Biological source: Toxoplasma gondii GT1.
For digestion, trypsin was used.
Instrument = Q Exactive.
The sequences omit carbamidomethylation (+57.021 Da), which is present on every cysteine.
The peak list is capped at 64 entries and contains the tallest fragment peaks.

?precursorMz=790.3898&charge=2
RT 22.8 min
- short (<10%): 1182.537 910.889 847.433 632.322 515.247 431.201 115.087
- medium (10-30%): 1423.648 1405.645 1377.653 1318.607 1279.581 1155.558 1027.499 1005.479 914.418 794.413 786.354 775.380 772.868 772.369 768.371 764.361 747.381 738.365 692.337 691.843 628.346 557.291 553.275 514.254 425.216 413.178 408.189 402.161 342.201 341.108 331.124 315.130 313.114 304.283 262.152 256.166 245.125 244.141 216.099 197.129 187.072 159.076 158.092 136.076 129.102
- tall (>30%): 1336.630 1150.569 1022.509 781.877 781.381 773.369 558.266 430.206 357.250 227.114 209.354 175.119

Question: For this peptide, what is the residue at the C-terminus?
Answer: R, arginine.

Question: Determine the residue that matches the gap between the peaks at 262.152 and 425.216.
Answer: Measured gap 163.064 versus residue mass 163.063: a match to tyrosine (Y).

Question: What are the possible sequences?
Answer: SRGEQPMQLQYSR (prob. 0.99)

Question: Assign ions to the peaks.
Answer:
136.08 → immonium Y
158.09 → y1-NH3
159.08 → internal GE-CO
175.12 → y1
187.07 → internal GE
227.11 → b2-NH3
244.14 → b2
245.13 → y2-NH3
262.15 → y2
315.13 → internal GEQ
408.19 → y3-NH3
413.18 → b4-NH3
425.22 → y3
430.21 → b4
514.25 → b9++
553.28 → y4
558.27 → b5
738.37 → y12-NH3++
781.38 → prec-H2O++
781.88 → prec-NH3++
786.35 → b7
794.41 → y6
914.42 → b8
1005.48 → y8-NH3
1022.51 → y8
1027.50 → b9
1150.57 → y9
1155.56 → b10
1318.61 → b11
1336.63 → y11
1377.65 → a12
1405.65 → b12

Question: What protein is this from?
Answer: Serine-threonine phosophatase 2C (PP2C) (TGGT1_231850, A0A125YZ63), residues 226 to 238.